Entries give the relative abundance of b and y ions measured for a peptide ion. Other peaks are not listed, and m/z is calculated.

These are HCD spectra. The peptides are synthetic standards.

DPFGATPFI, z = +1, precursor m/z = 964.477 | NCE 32
- 213.0870	0.22 <b2>
- 279.1703	0.32 <y2>
- 360.1554	0.27 <b3>
- 376.2231	0.90 <y3>
- 417.1768	0.56 <b4>
- 477.2708	0.40 <y4>
- 488.2140	1.00 <b5>
- 589.2617	1.00 <b6>
- 686.3144	0.03 <b7>
- 833.3828	0.03 <b8>
- 849.4505	0.01 <y8>

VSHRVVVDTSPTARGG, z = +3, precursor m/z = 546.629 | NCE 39
- 133.0608	0.02 <y2>
- 187.1077	0.06 <b2>
- 240.6375	0.09 <b4^2>
- 279.6534	0.30 <y6^2>
- 289.1619	0.03 <y3>
- 290.1717	0.23 <b5^2>
- 323.1694	0.01 <y7^2>
- 324.1666	0.02 <b3>
- 339.7059	0.23 <b6^2>
- 360.1990	0.13 <y4>
- 389.2401	0.04 <b7^2>
- 446.7536	0.15 <b8^2>
- 461.2467	0.39 <y5>
- 480.2677	0.18 <b4>
- 497.2774	0.03 <b9^2>
- 558.2994	1.00 <y6>
- 579.3362	0.21 <b5>
- 645.3315	0.25 <y7>
- 657.8599	0.02 <y13^2>
- 678.4045	0.20 <b6>
- 726.3893	0.08 <y14^2>
- 746.3792	0.22 <y8>
- 769.9053	0.11 <y15^2>
- 777.4730	0.06 <b7>
- 861.4061	0.14 <y9>
- 892.4999	0.23 <b8>
- 960.4745	0.05 <y10>
- 993.5476	0.02 <b9>
- 1059.5430	0.01 <y11>
- 1080.5796	0.01 <b10>
- 1158.6113	0.01 <y12>

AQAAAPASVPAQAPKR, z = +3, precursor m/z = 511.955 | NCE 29
- 175.1190	0.04 <y1>
- 200.1030	0.69 <b2>
- 200.6370	0.01 <y3^2>
- 236.1555	0.01 <y4^2>
- 271.1401	0.37 <b3>
- 300.1848	0.01 <y5^2>
- 303.2139	0.01 <y2>
- 335.7034	0.01 <y6^2>
- 342.1772	0.17 <b4>
- 384.2298	0.43 <y7^2>
- 400.2667	0.07 <y3>
- 413.2143	0.12 <b5>
- 433.7640	0.04 <y8^2>
- 471.3038	0.06 <y4>
- 477.2800	0.04 <y9^2>
- 510.2671	0.01 <b6>
- 512.7985	0.04 <y10^2>
- 561.3250	0.99 <y11^2>
- 581.3042	0.01 <b7>
- 596.8435	0.20 <y12^2>
- 599.3624	0.05 <y5>
- 632.3621	0.07 <y13^2>
- 667.8806	0.19 <y14^2>
- 670.3995	0.05 <y6>
- 680.3726	0.01 <b15^2>
- 767.4523	1.00 <y7>
- 864.4574	0.01 <b10>
- 866.5207	0.05 <y8>
- 953.5527	0.10 <y9>
- 1024.5898	0.05 <y10>
- 1121.6426	0.05 <y11>
- 1192.6797	0.01 <y12>

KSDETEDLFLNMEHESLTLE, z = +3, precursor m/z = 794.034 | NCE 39
- 148.0604	1.00 <y1>
- 216.1343	0.07 <b2>
- 261.1445	0.49 <y2>
- 331.1612	0.11 <b3>
- 362.1922	0.02 <y3>
- 460.2038	0.08 <b4>
- 561.2515	0.06 <b5>
- 690.2941	0.08 <b6>
- 805.3210	0.22 <b7>
- 845.3749	0.02 <b14^2>
- 918.4051	0.15 <b8>
- 1065.4735	0.10 <b9>
- 1178.5576	0.03 <b10>

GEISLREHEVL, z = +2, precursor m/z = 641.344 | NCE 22
- 132.1019	0.01 <y1>
- 187.0713	0.02 <b2>
- 231.1703	0.04 <y2>
- 300.1554	0.02 <b3>
- 360.2129	0.02 <y3>
- 387.1874	0.01 <b4>
- 461.7407	0.03 <b8^2>
- 491.7694	0.03 <y8^2>
- 497.2718	0.02 <y4>
- 526.2620	0.54 <b9^2>
- 548.3115	0.09 <y9^2>
- 575.7962	1.00 <b10^2>
- 626.3144	0.01 <y5>
- 656.3726	0.01 <b6>
- 782.4155	0.03 <y6>
- 785.4152	0.02 <b7>
- 895.4996	0.02 <y7>
- 922.4741	0.06 <b8>
- 982.5316	0.06 <y8>
- 1051.5167	0.05 <b9>
- 1095.6157	0.02 <y9>

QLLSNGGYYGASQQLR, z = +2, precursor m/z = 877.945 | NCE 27
- 175.1190	0.18 <y1>
- 242.1499	0.49 <b2>
- 288.2030	0.12 <y2>
- 355.2340	0.44 <b3>
- 631.3522	0.15 <y5>
- 759.4108	1.00 <y7>
- 922.4741	0.95 <y8>
- 1085.5375	0.42 <y9>
- 1142.5588	0.40 <y10>
- 1199.5803	0.58 <y11>
- 1313.6233	0.60 <y12>
- 1400.6553	0.95 <y13>
- 1513.7394	0.40 <y14>